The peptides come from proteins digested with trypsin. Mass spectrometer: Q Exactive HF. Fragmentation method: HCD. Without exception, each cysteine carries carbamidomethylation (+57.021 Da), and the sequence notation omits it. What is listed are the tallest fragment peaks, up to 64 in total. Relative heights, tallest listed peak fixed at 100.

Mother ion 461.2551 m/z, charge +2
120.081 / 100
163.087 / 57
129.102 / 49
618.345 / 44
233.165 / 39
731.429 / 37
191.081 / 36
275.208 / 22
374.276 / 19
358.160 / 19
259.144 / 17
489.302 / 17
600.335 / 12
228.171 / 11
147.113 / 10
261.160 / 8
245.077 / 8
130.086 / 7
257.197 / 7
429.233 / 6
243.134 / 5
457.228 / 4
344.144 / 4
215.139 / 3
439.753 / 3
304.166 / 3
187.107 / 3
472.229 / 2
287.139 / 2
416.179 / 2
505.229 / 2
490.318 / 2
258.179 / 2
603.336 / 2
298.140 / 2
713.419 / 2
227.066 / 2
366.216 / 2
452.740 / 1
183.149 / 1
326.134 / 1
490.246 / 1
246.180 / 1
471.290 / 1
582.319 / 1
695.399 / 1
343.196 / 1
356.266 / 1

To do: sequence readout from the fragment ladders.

A neutral mass of 920.496 Da follows from the precursor at m/z 461.2551 with charge 2+.

Beginning at water plus a proton (19.018), read the y ions from the C-terminus:
y1 147.113: +128.095 = K
y2 275.208: +128.095 = K
y3 374.276: +99.068 = V
y4 489.302: +115.026 = D
y5 618.345: +129.043 = E
y6 731.429: +113.084 = L/I
Delta mass, final y ion to intact peptide (MH+): 190.07 = F with the terminal +43.01

b series, N-terminal end first, starting from the mass of a proton (1.007):
b1 191.081: +190.074 = F with the terminal +43.01
b2 304.166: +113.085 = L/I

We match the spectrum to (+43.01)-FLEDVKK, calculated mass 920.497 Da. Telling L from I takes more than these masses.

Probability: 0.85
Fragment ions:
- y1, 147.11
- y2, 275.21
- y3, 374.28
- y4, 489.30
- y5, 618.35
- y6, 731.43
- y6^2, 366.22
- b1, 191.08
- b2, 304.17
- y1-H2O, 129.10
- y1-NH3, 130.09
- y2-H2O, 257.20
- y2-NH3, 258.18
- y3-H2O, 356.27
- y4-H2O, 471.29
- y5-H2O, 600.34
- y6-H2O, 713.42
- a1, 163.09
- precursor-NH3^2, 452.74
- internal LE-CO, 215.14
- internal ED-H2O, 227.07
- internal VK, 228.17
- internal LE, 243.13
- internal ED, 245.08
- internal EDV-H2O, 326.13
- internal DVK, 343.20
- internal EDV, 344.14
- internal LED, 358.16
- internal LEDV, 457.23
- imm F, 120.08